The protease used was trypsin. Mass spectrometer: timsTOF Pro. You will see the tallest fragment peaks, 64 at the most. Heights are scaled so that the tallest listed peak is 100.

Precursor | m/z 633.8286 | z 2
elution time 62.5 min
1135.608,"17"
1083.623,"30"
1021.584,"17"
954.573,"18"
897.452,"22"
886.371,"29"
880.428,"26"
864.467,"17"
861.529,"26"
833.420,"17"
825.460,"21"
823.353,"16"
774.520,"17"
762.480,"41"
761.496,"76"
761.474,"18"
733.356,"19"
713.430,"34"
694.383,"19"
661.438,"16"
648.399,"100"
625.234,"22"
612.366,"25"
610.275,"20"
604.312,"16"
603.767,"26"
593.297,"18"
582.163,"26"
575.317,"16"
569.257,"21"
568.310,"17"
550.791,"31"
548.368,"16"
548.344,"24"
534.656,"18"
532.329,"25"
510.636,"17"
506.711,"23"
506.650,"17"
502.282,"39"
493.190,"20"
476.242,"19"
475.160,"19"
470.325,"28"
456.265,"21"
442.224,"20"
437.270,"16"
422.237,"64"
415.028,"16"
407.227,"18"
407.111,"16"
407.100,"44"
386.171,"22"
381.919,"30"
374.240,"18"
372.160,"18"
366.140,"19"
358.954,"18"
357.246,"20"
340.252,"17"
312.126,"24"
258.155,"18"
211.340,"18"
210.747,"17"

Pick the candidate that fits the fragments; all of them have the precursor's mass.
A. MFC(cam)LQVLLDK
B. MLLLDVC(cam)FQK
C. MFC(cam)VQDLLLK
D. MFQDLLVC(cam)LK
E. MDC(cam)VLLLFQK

Final answer: E, MDC(cam)VLLLFQK.

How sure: 98%
Ions assigned: 422.237 = y3 | 648.399 = y5 | 761.496 = y6 | 1135.608 = y9 | 568.310 = y9++ | 407.100 = b3 | 502.282 = y8-NH3++ | 374.240 = int LLF